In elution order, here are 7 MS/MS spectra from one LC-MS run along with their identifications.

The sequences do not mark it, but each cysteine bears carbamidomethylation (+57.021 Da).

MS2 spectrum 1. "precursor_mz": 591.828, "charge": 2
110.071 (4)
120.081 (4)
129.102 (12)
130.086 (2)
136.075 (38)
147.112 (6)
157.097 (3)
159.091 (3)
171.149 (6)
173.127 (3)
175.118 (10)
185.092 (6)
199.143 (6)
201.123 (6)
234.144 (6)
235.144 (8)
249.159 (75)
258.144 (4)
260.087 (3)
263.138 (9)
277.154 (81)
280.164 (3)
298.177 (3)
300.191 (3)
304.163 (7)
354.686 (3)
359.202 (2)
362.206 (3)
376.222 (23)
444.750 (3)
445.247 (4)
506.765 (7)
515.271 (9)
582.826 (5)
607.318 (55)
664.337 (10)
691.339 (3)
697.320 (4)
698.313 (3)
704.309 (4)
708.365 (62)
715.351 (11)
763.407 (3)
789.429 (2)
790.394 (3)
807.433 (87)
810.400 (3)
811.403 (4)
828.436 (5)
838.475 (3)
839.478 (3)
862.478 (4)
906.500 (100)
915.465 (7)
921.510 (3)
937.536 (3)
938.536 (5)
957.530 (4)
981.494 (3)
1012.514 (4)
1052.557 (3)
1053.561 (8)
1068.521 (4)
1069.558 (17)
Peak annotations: y1+ = 175.118, y5+ = 607.318, y5++ = 304.163, y6+ = 708.365, y6++ = 354.686, y7+ = 807.433, y8+ = 906.500, y9+ = 1069.558, b2+ = 277.154, b3+ = 376.222, y6-NH3+ = 691.339, y7-H2O+ = 789.429, y8-H2O++ = 444.750, a2+ = 249.159, p-H2O++ = 582.826, int VV-CO = 171.149, int VT-CO = 173.127, int VV = 199.143, int VT = 201.123, int YV-CO = 235.144, int YV = 263.138, int VTP-H2O = 280.164, int VTP = 298.177, int VVT = 300.191, int YVV = 362.206, imm Y = 136.075
Candidate: IYVVTPTYAR
Posterior probability: 0.99
Order not fixed by the main ion series: P6-A9

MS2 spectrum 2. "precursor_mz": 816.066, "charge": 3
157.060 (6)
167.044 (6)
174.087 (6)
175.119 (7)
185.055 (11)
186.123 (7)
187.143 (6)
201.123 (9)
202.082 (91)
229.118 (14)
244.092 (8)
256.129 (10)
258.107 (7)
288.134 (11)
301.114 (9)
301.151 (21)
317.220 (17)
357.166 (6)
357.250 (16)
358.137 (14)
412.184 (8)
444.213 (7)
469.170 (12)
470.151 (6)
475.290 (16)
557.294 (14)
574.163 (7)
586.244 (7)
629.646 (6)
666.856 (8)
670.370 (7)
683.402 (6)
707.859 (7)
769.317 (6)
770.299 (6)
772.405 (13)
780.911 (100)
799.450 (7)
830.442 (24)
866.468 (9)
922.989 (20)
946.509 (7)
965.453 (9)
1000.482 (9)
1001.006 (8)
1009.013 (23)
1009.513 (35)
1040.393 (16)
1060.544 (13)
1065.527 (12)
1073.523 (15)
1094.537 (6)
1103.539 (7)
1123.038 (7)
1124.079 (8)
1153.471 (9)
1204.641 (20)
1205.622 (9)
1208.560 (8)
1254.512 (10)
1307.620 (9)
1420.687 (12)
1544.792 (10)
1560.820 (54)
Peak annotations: y3+ = 357.250, y6+ = 683.402, y10+ = 1204.641, y11++ = 666.856, y13+ = 1560.820, y13++ = 780.911, y14++ = 830.442, y16++ = 922.989, y18++ = 1009.013, y19++ = 1073.523, b2+ = 202.082, b3+ = 301.151, y13-NH3++ = 772.405, y18-NH3++ = 1000.482, b2-NH3+ = 185.055, b4-H2O+ = 412.184, b8-H2O+ = 769.317, b8-NH3+ = 770.299, a2+ = 174.087, int VE-CO = 201.123, int VE = 229.118, int DNA = 301.114, int GDNA = 358.137, y18++ M+1 = 1009.513
Candidate: SNVEGDNAVPMQHNNRPTQPLK
Posterior probability: 0.90
Order not fixed by the main ion series: S1-N2, G5-D6, N7-A8, P10-M11, H13-R16, P17-Q19, P20-K22

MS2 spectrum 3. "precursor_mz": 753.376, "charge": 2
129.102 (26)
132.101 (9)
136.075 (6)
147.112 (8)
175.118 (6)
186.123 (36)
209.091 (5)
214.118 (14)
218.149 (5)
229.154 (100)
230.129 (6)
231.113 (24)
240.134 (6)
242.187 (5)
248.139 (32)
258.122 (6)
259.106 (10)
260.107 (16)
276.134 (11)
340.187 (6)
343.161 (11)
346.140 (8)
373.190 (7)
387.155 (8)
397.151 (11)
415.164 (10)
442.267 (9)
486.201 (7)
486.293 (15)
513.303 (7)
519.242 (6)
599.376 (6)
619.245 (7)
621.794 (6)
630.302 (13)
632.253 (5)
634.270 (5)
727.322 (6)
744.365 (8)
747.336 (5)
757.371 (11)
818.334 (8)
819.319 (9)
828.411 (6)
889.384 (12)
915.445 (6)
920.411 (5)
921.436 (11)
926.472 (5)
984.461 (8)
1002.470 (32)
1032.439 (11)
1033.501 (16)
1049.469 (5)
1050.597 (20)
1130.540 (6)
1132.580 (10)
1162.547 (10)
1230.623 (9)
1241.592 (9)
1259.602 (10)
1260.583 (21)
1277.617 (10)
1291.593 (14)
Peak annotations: y1+ = 132.101, y2+ = 229.154, y4+ = 486.293, y5+ = 599.376, y12+ = 1230.623, b2+ = 276.134, b12+ = 1277.617, y3-H2O+ = 340.187, b2-H2O+ = 258.122, b2-NH3+ = 259.106, b3-NH3+ = 346.140, b6-NH3+ = 619.245, b8-H2O+ = 818.334, b8-NH3+ = 819.319, b11-H2O+ = 1130.540, b12-H2O+ = 1259.602, b12-NH3+ = 1260.583, b12-H2O++ = 630.302, a2+ = 248.139, p-H2O++ = 744.365, int LK = 242.187, int ALKE = 442.267
Candidate: QFSSADEAALKEPI
Posterior probability: 0.85
Order not fixed by the main ion series: Q1-F2, S3-A9, K11-E12

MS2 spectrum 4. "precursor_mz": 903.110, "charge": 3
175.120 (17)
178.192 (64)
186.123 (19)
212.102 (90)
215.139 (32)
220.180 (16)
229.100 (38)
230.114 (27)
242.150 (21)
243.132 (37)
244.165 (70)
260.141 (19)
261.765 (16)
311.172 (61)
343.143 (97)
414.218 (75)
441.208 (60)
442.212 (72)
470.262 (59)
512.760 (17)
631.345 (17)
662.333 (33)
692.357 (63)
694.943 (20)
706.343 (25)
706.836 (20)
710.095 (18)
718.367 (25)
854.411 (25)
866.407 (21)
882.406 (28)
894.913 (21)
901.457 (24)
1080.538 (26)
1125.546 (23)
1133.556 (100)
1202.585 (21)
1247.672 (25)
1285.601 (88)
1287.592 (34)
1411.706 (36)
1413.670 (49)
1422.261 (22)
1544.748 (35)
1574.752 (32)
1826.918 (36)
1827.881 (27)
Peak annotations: y6+ = 692.357, y11+ = 1285.601, y13+ = 1544.748, y20++ = 1133.556, b2+ = 229.100, b3+ = 343.143, b4+ = 442.212, b8+ = 882.406, y2-H2O+ = 242.150, y2-NH3+ = 243.132, a4+ = 414.218, a8+ = 854.411, int PNV = 311.172, int PNTQ = 441.208
Candidate: MPNVPNTQPAIMKPTEEHPAYTQI
Posterior probability: 0.90
Order not fixed by the main ion series: M1-P2, P5-Q8, P9-I11, M12-K13, P14-H18, P19-I24

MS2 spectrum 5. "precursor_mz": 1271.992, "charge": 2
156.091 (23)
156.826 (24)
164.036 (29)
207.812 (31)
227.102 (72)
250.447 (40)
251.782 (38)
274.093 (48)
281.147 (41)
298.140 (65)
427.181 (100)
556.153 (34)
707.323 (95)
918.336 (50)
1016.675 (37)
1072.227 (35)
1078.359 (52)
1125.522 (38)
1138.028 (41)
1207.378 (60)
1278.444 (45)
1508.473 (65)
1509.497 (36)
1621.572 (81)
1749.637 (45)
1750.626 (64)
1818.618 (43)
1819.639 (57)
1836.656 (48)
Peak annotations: y2+ = 281.147, y6+ = 707.323, b8+ = 918.336, b9+ = 1078.359, b10+ = 1207.378, b11+ = 1278.444, b13+ = 1508.473, b14+ = 1621.572, b15+ = 1749.637, b16+ = 1836.656, b16-H2O+ = 1818.618, b16-NH3+ = 1819.639, int PE = 227.102, int PEA = 298.140, int PEAE = 427.181, b15+ M+1 = 1750.626
Candidate: HDDSSDNFCEADDIQSPEAEYV
Posterior probability: 0.90
Order not fixed by the main ion series: H1-F8, P17-E20, Y21-V22

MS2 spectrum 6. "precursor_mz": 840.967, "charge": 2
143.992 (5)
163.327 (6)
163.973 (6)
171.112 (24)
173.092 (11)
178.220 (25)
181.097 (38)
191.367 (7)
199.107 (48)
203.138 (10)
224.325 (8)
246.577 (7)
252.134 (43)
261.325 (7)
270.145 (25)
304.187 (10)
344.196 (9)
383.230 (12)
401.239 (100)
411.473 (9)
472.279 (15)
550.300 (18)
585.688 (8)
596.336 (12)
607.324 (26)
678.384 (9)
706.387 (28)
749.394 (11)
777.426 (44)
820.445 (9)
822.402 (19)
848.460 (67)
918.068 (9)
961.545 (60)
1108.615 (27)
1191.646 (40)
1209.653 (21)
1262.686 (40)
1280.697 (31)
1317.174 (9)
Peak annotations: y2+ = 203.138, y3+ = 304.187, y4+ = 401.239, y5+ = 472.279, b5+ = 550.300, b6+ = 607.324, b7+ = 706.387, b8+ = 777.426, b9+ = 848.460, b10+ = 961.545, b11+ = 1108.615, b12+ = 1209.653, b13+ = 1280.697, y4-H2O+ = 383.230, b12-H2O+ = 1191.646, b12-H2O++ = 596.336, b13-H2O+ = 1262.686, int VA = 171.112, int TA = 173.092, int PT-H2O = 181.097, int PT = 199.107, int TAP-H2O = 252.134, int TAP = 270.145
Candidate: VLAEHGVAALFTAPTAI
Posterior probability: 0.98
Order not fixed by the main ion series: V1-H5, A16-I17

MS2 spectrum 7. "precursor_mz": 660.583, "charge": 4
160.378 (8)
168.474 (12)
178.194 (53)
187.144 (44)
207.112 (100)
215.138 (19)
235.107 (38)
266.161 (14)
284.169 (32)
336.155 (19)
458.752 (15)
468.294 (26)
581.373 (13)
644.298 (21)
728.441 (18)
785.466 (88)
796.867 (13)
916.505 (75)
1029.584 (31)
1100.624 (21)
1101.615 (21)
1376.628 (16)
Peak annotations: y2+ = 284.169, y4+ = 468.294, y5+ = 581.373, y6+ = 728.441, y7+ = 785.466, y8+ = 916.505, y8++ = 458.752, y9+ = 1029.584, y10+ = 1100.624, b2+ = 235.107, b3+ = 336.155, y2-H2O+ = 266.161, b12-H2O++ = 644.298, b15-H2O++ = 796.867, a2+ = 207.112, int TL-CO = 187.144, int TL = 215.138
Candidate: AYTLDDTKPEGNYAAIMGFILAHK
Posterior probability: 0.90
Order not fixed by the main ion series: A1-Y2, L4-A14, L21-A22, H23-K24

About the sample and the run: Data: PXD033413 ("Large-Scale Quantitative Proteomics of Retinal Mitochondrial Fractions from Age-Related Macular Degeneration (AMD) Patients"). Species: Homo sapiens. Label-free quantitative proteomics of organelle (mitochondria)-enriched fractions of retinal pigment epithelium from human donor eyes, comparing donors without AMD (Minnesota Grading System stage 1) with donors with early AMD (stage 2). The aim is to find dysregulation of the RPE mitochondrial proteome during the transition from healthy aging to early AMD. The sample: material: retinal pigment epithelium, organelle-enriched fraction; clinical group: early AMD (Minnesota Grading System stage 2). Digestion protease: trypsin. Acquisition was done on Orbitrap Fusion Lumos.